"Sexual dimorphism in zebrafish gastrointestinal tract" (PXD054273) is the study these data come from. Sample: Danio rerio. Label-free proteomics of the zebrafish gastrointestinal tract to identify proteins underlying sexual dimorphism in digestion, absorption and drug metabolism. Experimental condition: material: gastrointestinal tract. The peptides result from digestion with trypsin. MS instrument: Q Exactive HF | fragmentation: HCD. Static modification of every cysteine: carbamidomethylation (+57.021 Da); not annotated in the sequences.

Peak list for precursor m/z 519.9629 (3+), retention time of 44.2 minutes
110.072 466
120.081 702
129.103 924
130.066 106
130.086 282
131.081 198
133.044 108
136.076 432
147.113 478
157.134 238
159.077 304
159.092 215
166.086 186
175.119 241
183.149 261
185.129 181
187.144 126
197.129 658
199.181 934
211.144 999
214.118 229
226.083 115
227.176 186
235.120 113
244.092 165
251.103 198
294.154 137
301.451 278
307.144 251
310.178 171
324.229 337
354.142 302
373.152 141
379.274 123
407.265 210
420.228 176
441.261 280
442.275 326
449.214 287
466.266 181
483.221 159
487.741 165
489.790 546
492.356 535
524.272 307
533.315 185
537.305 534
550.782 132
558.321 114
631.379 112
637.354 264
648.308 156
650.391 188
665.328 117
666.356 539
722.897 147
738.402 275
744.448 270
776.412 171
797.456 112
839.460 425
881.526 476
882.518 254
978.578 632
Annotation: 110.072: imm. H, 175.119: y1, 199.181: a2, 227.176: b2, 354.142: int. TDH, 441.261: y8 2+, 442.275: y4, 489.790: y9 2+, 558.321: y10 2+, 666.356: y12 2+, 722.897: y13 2+, 881.526: y8, 978.578: y9
Match: LITDHPPQLTPGIR
Reliability: 0.99
Modified residues: none; Precursor mass error: -0.4 ppm; Intensity explained: 27%; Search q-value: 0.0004; Protein match: Phosphoserine phosphatase (psph, Q498V7); Location: 79-92; Observed mass: 1556.867 Da; Residues whose order the peaks leave open: T3-D4, P7-T10, P11-I13
Another precursor seems to contribute: ENFIAGVYK (2+), giving 147.113: y1, 244.092: b2, 310.178: y2, 466.266: y4, 537.305: y5, 650.391: y6, 797.456: y7